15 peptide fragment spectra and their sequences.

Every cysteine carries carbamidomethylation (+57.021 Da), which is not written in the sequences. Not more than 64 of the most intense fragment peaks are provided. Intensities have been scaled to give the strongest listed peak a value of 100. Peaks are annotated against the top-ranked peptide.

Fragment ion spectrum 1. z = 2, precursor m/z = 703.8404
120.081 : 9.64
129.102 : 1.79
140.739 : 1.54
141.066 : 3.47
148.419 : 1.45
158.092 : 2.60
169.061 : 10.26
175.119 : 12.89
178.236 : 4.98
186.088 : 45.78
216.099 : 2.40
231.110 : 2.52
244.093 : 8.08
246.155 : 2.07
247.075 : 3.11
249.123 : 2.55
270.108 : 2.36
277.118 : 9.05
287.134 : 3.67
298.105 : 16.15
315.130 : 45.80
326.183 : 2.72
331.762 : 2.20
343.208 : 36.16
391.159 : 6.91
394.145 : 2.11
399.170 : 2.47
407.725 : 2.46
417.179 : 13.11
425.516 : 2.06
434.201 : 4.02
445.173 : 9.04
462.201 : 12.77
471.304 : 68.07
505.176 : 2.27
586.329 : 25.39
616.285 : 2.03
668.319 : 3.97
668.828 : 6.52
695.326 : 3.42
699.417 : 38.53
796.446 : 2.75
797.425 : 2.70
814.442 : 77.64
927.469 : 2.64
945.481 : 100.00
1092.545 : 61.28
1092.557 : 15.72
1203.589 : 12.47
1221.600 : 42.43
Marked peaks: y1 175.12, y2 246.16, y3 343.21, y4 471.30, y5 586.33, y6 699.42, y7 814.44, y7^2 407.73, y8 945.48, y9 1092.55, y10 1221.60, y11^2 668.32, b2 186.09, b3 315.13, b4 462.20, y3-NH3 326.18, y7-NH3 797.43, y8-H2O 927.47, y10-H2O 1203.59, b2-NH3 169.06, b3-NH3 298.11, b4-NH3 445.17, a2 158.09, a3 287.13, a4 434.20, precursor-NH3^2 695.33, int(NE-CO) 216.10, int(NE) 244.09, int(MD) 247.08, int(EF-CO) 249.12, int(EF) 277.12, int(NEF) 391.16, int(FMD) 394.15, immonium F 120.08
Ranked matches: {"ANEFMDLDKPAR": 0.99}
Mods: none | Intensity explained: 91% | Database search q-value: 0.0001 | Residues the ladder does not order: none

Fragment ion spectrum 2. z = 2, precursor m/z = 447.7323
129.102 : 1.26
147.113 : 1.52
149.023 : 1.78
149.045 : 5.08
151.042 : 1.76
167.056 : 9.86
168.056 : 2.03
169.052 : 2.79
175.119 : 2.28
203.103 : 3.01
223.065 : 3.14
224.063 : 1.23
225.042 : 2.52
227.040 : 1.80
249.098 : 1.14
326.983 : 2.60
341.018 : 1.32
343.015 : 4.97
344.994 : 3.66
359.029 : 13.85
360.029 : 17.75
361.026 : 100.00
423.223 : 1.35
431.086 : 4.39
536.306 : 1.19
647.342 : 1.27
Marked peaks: y1 147.11, y3 423.22, y4 536.31, y1-H2O 129.10, y5-NH3 647.34, a2 203.10
Ranked matches: {"TEQLFEK": 0.90}
Mods: none | Intensity explained: 5% | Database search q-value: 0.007 | From protein: Stress-induced-phosphoprotein 1 (LOC113497453, A0A7E5VWU5) | Residues the ladder does not order: T1-Q3, F5-E6

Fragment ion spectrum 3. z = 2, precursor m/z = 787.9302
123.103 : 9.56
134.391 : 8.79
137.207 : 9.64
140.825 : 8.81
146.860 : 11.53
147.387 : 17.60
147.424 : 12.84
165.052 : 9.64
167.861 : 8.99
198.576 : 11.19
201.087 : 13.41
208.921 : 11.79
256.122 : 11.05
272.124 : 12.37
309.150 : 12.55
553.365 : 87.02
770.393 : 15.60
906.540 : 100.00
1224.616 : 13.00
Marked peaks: y5 553.37, y8 906.54, b2 201.09, b3 272.12
Ranked matches: {"AEAAGPTAPQQPPLVK": 0.90}
Mods: none | Intensity explained: 55% | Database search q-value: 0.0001 | From protein: RNA binding protein fox-1 homolog 3 (LOC113504662, A0A7E5WQ59) | Residues the ladder does not order: A1-E2, A4-A8, P9-Q11, P12-K16

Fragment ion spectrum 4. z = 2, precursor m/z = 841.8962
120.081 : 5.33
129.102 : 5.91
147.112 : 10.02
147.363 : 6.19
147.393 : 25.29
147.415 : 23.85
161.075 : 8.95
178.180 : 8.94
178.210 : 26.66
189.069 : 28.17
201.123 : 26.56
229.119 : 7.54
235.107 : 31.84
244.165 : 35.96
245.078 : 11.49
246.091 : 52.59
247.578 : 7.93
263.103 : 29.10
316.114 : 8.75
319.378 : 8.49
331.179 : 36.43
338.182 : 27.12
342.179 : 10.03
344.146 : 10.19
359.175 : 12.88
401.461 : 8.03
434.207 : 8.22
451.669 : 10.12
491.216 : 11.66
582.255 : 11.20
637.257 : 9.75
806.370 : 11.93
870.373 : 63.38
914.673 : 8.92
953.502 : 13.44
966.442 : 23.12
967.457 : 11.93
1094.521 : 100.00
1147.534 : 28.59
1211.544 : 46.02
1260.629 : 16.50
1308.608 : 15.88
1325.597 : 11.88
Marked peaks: y1 147.11, y7 870.37, y10 1211.54, b2 189.07, b3 246.09, b4 359.18, y1-H2O 129.10, y7-CH4SO 806.37, y8-NH3 966.44, y10-CH4SO 1147.53, y11-CH4SO 1260.63, a2 161.08, a4 331.18, int(DEA) 316.11, int(INN) 342.18, immonium F 120.08
Ranked matches: {"GMGLINNIFNDEAM[Oxidation]K": 0.90}
Mods: oxidation on M14 | Intensity explained: 42% | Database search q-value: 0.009 | From protein: Amidophosphoribosyltransferase (LOC113494579, A0A7E5VKQ0) | Residues the ladder does not order: G1-M2, N6-I8, F9-M14

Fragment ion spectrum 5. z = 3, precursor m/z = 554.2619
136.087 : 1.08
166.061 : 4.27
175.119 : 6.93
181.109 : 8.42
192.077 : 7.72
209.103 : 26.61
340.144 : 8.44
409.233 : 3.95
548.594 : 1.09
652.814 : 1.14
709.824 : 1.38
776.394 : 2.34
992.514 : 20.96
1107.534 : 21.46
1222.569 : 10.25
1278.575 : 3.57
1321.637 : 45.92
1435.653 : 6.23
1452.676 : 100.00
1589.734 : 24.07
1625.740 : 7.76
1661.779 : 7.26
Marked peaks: y1 175.12, y3 409.23, y8 992.51, y9 1107.53, y10 1222.57, y11 1321.64, y12 1452.68, y13 1589.73, b2 209.10, b3 340.14, y6-NH3 776.39, y11-NH3^2 652.81, y12-NH3 1435.65, a2 181.11
Ranked matches: {"AHMVDDAQNNRPHR": 0.99}
Mods: none | Intensity explained: 89% | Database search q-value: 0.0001 | Residues the ladder does not order: A7-R11, P12-H13

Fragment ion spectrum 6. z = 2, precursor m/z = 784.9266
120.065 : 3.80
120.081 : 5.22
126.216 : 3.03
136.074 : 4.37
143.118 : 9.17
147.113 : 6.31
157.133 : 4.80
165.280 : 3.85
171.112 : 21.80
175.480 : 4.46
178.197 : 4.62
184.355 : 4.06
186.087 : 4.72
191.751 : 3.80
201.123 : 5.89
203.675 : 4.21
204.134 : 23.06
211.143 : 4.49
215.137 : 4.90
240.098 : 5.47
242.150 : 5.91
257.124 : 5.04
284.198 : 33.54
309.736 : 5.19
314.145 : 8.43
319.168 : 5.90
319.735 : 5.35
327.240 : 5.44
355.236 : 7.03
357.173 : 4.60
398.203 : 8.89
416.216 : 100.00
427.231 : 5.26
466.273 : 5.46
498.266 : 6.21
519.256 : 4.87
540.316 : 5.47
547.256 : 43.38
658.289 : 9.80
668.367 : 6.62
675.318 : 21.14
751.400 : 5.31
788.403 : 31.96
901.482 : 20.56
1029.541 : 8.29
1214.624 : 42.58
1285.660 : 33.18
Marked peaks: y1 147.11, y2 204.13, y4 416.22, y5 547.26, y6 675.32, y7 788.40, y8 901.48, y9 1029.54, y11 1214.62, y12 1285.66, b2 171.11, b3 284.20, b4 355.24, b6 540.32, b7 668.37, y4-H2O 398.20, y6-NH3 658.29, a2 143.12, a4 327.24, int(GQ) 186.09, int(QL) 242.15, int(QQ) 257.12, int(GQQ) 314.15, int(GQQL) 427.23
Ranked matches: {"GLLAGQQLIQMPDGK": 0.99}
Mods: none | Intensity explained: 81% | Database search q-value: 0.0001 | Residues the ladder does not order: G1-L2, G5-Q6, P12-D13

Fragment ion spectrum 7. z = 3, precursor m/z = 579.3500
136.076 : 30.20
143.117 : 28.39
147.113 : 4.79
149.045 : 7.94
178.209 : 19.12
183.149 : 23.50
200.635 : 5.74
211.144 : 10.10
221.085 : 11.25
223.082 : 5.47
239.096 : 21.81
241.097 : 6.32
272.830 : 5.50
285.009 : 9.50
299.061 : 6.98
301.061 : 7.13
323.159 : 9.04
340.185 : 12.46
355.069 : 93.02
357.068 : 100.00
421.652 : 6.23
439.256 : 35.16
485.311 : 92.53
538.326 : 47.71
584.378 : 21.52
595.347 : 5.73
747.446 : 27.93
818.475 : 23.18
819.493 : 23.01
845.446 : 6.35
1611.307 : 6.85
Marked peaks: y1 147.11, y4 485.31, y5 584.38, y6 747.45, y7 818.48, a2 143.12, int(PIE) 340.19, int(PIEV) 439.26, int(PIEVV) 538.33, immonium Y 136.08
Ranked matches: {"GIPIEVVPLAYVPIQK": 0.90}
Mods: none | Intensity explained: 45% | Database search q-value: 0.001 | From protein: ribose-5-phosphate isomerase (LOC113508342, A0A7E5X385) | Residues the ladder does not order: G1-L9, P13-Q15

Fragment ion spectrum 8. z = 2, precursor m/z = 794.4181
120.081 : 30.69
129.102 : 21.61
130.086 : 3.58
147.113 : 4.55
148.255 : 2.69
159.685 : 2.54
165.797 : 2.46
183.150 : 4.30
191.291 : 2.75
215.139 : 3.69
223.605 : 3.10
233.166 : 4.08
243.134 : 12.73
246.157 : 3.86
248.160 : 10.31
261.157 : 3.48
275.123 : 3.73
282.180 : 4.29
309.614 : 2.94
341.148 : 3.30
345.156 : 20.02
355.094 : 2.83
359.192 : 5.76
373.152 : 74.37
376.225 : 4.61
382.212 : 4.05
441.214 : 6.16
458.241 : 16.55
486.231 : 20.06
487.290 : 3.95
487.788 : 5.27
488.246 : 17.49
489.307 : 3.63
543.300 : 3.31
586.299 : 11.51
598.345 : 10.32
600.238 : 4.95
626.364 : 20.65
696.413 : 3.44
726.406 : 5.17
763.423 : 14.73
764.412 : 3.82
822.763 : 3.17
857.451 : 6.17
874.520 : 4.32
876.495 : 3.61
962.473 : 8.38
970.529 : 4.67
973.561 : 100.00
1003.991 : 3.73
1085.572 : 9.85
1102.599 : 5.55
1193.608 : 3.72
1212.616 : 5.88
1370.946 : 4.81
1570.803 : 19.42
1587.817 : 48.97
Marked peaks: y1 147.11, y2 248.16, y3 376.23, y4 489.31, y5 626.36, y6 763.42, y6^2 382.21, y7 876.50, y8 973.56, y8^2 487.29, y9 1102.60, b3 373.15, b4 486.23, b8 962.47, b10 1212.62, y1-H2O 129.10, y1-NH3 130.09, y3-NH3 359.19, y9-NH3 1085.57, a3 345.16, a4 458.24, int(LE-CO) 215.14, int(LE) 243.13, int(HH) 275.12, int(PLHHL) 598.35, int(PLHHLQ) 726.41, immonium F 120.08
Ranked matches: {"[Gln->pyro-Glu]-QNFLEPLHHLQTK": 0.99}
Mods: cyclisation to pyroglutamate on the N-terminus | Intensity explained: 68% | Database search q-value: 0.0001 | Residues the ladder does not order: Q1-F3

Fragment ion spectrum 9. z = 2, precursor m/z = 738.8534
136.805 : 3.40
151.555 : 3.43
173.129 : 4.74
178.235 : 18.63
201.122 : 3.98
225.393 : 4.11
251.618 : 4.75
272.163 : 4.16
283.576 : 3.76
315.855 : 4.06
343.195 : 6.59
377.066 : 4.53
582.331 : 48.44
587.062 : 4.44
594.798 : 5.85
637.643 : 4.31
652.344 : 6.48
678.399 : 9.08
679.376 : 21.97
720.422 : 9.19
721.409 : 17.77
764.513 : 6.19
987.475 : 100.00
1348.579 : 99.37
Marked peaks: y8 987.48, b2 201.12, b3 272.16, b4 343.20, a2 173.13
Ranked matches: {"SIAAM[Oxidation]PESEELQR": 0.90}
Mods: oxidation on M5 | Intensity explained: 30% | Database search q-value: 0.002 | From protein: Vacuolar protein sorting-associated protein 18 homolog (LOC113494747, A0A7E5VL19) | Residues the ladder does not order: S1-I2, P6-R13

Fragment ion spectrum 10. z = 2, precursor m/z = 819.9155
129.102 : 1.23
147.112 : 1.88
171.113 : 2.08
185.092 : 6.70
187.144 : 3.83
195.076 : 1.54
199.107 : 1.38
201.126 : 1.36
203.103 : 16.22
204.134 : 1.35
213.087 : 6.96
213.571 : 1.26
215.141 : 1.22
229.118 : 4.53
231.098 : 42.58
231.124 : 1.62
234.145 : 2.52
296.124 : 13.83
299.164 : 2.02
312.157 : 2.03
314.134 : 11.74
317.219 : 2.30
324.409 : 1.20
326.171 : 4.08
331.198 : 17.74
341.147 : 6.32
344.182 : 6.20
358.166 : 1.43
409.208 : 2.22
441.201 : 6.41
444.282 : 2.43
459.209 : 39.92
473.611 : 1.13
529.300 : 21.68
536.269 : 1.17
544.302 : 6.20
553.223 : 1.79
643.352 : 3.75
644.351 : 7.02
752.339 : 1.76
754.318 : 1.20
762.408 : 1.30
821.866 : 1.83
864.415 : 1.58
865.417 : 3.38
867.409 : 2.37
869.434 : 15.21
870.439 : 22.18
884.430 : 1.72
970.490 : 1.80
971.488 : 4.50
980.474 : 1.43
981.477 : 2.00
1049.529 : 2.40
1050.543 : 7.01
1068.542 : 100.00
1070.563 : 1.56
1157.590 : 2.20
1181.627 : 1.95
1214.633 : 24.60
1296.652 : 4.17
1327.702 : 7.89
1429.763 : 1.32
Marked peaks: y1 147.11, y2 204.13, y3 317.22, y5 529.30, y6 643.35, y8 869.43, y9 970.49, b2 231.10, b3 344.18, b4 459.21, y1-H2O 129.10, y10-H2O 1049.53, b2-H2O 213.09, b3-H2O 326.17, b4-H2O 441.20, a2 203.10, int(PEN) 341.15, int(PENPD) 553.22
Ranked matches: {"TEIDIPTPENPDLGK": 0.99}
Mods: none | Intensity explained: 38% | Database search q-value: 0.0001 | From protein: Ribosomal RNA-processing protein 42 (LOC113496362, A0A7E5VSS3) | Residues the ladder does not order: T1-E2, I5-P6, P8-E9, P11-D12

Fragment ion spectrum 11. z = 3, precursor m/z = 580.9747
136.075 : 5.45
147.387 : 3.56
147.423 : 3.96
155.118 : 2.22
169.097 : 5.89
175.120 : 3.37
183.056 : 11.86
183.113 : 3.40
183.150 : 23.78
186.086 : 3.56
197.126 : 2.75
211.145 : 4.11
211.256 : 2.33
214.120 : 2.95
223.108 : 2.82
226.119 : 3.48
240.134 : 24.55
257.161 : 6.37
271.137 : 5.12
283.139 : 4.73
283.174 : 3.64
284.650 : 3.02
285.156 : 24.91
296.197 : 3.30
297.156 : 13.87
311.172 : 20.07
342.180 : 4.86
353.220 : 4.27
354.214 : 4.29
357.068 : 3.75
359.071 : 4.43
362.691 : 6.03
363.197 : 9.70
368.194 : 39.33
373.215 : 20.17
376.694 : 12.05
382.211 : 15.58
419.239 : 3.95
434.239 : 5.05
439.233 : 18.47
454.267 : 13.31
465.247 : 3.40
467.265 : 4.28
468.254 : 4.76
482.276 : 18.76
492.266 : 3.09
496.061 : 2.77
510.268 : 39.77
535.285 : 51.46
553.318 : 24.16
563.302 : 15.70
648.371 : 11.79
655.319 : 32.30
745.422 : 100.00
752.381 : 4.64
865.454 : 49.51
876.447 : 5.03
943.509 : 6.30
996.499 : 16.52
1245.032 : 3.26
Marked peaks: y1 175.12, y3 363.20, y4 434.24, y5 535.29, y6 648.37, y7 745.42, y7^2 373.22, y8 876.45, b4^2 226.12, b6 655.32, b7 752.38, b7^2 376.69, b8 865.45, b9 996.50, int(PI-CO) 183.15, int(PI) 211.15
Ranked matches: {"LAEHGFPIMPITASTR": 0.99}
Mods: none | Intensity explained: 47% | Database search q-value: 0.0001 | Residues the ladder does not order: L1-H4, G5-F6, S14-T15

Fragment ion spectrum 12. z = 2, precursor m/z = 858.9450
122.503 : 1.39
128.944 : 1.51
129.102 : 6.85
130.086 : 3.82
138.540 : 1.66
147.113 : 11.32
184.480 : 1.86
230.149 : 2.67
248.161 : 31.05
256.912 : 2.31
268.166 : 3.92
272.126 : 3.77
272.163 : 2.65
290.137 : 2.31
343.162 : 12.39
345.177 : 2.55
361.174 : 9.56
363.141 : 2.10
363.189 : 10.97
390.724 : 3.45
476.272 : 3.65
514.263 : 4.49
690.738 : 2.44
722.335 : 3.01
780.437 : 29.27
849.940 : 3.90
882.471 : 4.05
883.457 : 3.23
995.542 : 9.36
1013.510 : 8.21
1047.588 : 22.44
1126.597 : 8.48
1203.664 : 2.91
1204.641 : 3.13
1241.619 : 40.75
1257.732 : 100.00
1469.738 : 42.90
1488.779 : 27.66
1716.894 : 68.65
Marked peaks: y1 147.11, y2 248.16, y3 363.19, y4 476.27, y6 722.34, y13 1488.78, b4 514.26, b8 882.47, b9 995.54, b10 1126.60, b11 1241.62, b13 1469.74, y1-H2O 129.10, y1-NH3 130.09, y2-H2O 230.15, y3-H2O 345.18, precursor-H2O^2 849.94, precursor 1716.89, int(GTI) 272.16
Ranked matches: {"LDERPGTIIMDIDTK": 0.99}
Mods: none | Intensity explained: 57% | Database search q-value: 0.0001 | From protein: omega-amidase (LOC113493809, A0A7E5VHE9) | Residues the ladder does not order: L1-D2, E3-R4, P5-I8

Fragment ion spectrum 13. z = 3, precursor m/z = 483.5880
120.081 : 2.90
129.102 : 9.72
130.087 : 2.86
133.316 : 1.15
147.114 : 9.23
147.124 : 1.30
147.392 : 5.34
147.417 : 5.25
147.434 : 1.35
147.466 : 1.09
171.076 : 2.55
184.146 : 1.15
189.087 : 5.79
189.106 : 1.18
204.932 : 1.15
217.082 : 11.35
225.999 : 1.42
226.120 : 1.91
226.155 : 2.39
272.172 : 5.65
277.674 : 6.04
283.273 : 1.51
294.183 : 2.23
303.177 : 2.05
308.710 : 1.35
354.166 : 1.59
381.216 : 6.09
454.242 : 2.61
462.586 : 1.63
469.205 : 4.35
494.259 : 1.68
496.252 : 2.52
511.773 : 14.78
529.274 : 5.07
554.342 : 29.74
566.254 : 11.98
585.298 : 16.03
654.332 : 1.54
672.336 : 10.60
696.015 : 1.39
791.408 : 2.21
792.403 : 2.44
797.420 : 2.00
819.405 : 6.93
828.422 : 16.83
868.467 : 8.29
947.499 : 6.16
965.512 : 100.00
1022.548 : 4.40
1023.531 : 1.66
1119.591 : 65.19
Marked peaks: y1 147.11, y5 554.34, y5^2 277.67, y7 797.42, y9 1022.55, y9^2 511.77, y10 1119.59, b2 217.08, y1-H2O 129.10, y1-NH3 130.09, y2-H2O 226.16, y8-H2O^2 454.24, a2 189.09, int(PQQD) 469.21, int(PPQQD) 566.25
Ranked matches: {"TDLPPQQDPGRPK": 0.99}
Mods: none | Intensity explained: 44% | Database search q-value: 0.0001 | From protein: NADH dehydrogenase [ubiquinone] 1 alpha subcomplex subunit 12 (LOC113504120, A0A7E5WPI1) | Residues the ladder does not order: T1-D2, P5-Q6, Q7-D8, P9-P12

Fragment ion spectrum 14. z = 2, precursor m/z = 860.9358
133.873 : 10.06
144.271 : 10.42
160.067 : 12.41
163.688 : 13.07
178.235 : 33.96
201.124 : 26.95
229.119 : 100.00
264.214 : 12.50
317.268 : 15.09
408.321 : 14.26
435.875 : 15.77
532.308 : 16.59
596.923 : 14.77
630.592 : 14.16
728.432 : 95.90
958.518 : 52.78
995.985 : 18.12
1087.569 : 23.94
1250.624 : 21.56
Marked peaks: y5 532.31, y7 728.43, y9 958.52, y10 1087.57, y11 1250.62, b2 229.12, a2 201.12
Ranked matches: {"VEIEYETEPVANVTK": 0.90}
Mods: none | Intensity explained: 65% | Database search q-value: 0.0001 | From protein: Protein MAK16 homolog (LOC113507314, A0A7E5WYN5) | Residues the ladder does not order: V1-E2, I3-E4, T7-E8, P9-V10, A11-K15

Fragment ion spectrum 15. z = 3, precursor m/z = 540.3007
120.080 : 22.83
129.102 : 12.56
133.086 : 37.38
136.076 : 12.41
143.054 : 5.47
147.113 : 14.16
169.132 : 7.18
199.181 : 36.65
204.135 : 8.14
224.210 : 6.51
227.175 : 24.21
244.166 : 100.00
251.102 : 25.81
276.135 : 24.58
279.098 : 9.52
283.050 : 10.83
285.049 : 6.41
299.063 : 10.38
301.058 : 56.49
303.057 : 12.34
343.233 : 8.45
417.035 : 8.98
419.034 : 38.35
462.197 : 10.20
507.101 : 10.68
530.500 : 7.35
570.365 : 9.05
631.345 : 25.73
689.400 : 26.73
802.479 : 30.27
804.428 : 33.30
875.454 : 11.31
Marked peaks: y1 147.11, y2 244.17, y3 343.23, y5 570.37, y7 804.43, y8 875.45, b2 227.18, b5 631.35, y1-H2O 129.10, a2 199.18, int(FQ) 276.14, immonium F 120.08
Ranked matches: {"LLFQELASM[Oxidation]NIVPK": 0.99}
Mods: oxidation on M9 | Intensity explained: 49% | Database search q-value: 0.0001 | From protein: DNA-directed RNA polymerase subunit beta (LOC113506057, A0A7E5WV50) | Residues the ladder does not order: F3-E5, S8-M9, N10-I11

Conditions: Species listed for the study: Spodoptera frugiperda and Trichoplusia ni. Digestion was done with trypsin. The peak lists were processed by MaxQuant, which moves fragments of known charge to their 1+ m/z.